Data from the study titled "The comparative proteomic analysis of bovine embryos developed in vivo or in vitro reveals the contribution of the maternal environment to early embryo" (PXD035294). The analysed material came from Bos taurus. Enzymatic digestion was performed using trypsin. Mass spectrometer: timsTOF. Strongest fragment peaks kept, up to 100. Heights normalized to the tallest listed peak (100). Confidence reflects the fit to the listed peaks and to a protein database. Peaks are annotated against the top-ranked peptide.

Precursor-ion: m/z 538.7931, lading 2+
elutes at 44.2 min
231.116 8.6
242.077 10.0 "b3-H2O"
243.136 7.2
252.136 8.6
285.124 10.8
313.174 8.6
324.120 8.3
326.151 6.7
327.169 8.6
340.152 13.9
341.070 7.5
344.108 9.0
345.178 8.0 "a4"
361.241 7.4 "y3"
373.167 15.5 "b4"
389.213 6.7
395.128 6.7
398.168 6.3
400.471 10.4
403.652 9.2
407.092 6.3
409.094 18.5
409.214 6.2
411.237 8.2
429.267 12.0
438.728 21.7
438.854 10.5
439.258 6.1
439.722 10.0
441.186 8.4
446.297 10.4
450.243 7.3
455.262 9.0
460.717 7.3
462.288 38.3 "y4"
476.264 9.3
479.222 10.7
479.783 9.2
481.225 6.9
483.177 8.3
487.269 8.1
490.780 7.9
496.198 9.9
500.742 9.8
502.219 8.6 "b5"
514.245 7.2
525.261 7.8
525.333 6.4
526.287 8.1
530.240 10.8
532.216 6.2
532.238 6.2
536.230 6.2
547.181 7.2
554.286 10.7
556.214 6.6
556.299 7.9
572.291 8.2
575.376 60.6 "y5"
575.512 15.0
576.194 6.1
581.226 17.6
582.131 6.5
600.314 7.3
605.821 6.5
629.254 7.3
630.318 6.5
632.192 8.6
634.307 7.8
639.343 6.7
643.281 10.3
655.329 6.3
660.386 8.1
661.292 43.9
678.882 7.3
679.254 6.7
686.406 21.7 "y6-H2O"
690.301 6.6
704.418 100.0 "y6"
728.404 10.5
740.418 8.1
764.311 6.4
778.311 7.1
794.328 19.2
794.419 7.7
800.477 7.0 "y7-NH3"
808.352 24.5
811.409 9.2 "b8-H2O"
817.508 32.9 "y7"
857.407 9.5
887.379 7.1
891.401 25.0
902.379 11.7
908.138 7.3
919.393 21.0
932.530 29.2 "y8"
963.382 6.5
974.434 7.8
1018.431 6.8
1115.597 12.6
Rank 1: GSDLEITLTK (very high, 99%)
Monoisotopic mass: 1075.5761 Da
Precursor error: -4.1 ppm
Matched intensity: 29%
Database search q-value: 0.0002
From protein: Isoleucine--tRNA ligase, cytoplasmic (IARS1, A0AAA9TK25)
Stretches of unproven order: G1-S2, L8-K10